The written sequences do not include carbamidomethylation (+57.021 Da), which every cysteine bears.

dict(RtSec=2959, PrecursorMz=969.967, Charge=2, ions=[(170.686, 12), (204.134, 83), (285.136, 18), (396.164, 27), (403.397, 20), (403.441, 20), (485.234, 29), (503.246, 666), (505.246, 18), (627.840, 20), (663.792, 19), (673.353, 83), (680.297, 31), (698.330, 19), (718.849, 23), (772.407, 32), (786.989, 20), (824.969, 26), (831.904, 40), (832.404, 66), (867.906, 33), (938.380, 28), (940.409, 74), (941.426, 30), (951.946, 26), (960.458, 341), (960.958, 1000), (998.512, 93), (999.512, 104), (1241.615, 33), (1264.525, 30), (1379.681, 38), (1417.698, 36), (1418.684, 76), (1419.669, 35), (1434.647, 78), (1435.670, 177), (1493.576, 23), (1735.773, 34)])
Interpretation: QFHFHGWPEVGIPSDGK selected as M+1
Reliability: 0.90
Alternatives: none
Modified residues: none | Matched intensity: 85% | Backbone bonds with an ion: 7 of 16 | Source protein: Receptor-type tyrosine-protein phosphatase alpha (PTPRA, P18433) | Measured neutral mass: 1937.919 Da (M+1 peak)
Explained peaks:
204.134 → y2
285.136 → int FH
396.164 → b3-NH3
485.234 → y5-H2O
503.246 → y5
673.353 → y7
680.297 → b5-NH3
772.407 → y8
831.904 → y15++
832.404 → y15++ 13C
867.906 → b15++
940.409 → b7
960.458 → p-H2O++
960.958 → p-NH3++
998.512 → y10
999.512 → y10 13C
1241.615 → y12
1417.698 → b12-H2O
1418.684 → b12-NH3
1435.670 → b12

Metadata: Sample source (organism): Homo sapiens. Proteolysis: trypsin. Fragmentation used: HCD.